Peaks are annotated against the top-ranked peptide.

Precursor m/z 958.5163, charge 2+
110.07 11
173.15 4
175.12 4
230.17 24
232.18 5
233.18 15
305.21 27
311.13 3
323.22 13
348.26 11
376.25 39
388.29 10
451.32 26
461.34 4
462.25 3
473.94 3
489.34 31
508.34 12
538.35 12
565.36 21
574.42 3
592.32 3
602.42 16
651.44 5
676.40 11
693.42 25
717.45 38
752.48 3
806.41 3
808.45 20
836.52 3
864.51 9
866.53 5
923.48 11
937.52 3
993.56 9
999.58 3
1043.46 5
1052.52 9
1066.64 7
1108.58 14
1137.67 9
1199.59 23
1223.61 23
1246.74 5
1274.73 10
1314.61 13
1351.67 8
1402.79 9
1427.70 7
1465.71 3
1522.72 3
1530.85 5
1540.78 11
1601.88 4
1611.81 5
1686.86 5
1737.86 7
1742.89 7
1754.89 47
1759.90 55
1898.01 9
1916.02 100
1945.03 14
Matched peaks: 451.32: y1 +K(tmtpro), 508.34: y2 +G, 565.36: y3 +G, 693.42: y4 +Q, 808.45: y5 +D, 923.48: y6 +D, 1052.52: y7 +E, 1199.59: y8 +F, 1314.61: y9 +D, 1427.70: y10 +L, 1540.78: y11 +L, 376.25: b1 +(tmtpro)-A, 489.34: b2 +L, 602.42: b3 +L, 717.45: b4 +D, 864.51: b5 +F, 993.56: b6 +E, 1108.58: b7 +D, 1223.61: b8 +D, 1351.67: b9 +Q, 1465.71: b11 +GG, 676.40: y4-NH3, 348.26: a1, 461.34: a2, 574.42: a3, 836.52: a5, 1916.02: precursor, 305.21: cleaved tag
Likeliest peptide: (tmtpro)-ALLDFEDDQGGK(tmtpro) - very strong
PTMs: a TMTpro tag on the N-terminus and a TMTpro tag on K12
Precursor mass error: -0.2 ppm
Intensity explained: 61%
Bonds covered: 11 of 11
Precursor neutral mass: 1915.018 Da
Residues the ladder does not order: none

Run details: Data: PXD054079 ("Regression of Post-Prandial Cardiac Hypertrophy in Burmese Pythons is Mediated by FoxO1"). The sample under study is from Python bivittatus. Sample conditions: material: heart ventricle tissue; mixed: pooled feeding timepoints (TMT multiplex). Digestion of the proteins employed trypsin. Spectra from Q Exactive HF-X. These are deconvoluted peaks, so an ion of higher charge, the precursor included, can appear at its 1+ m/z.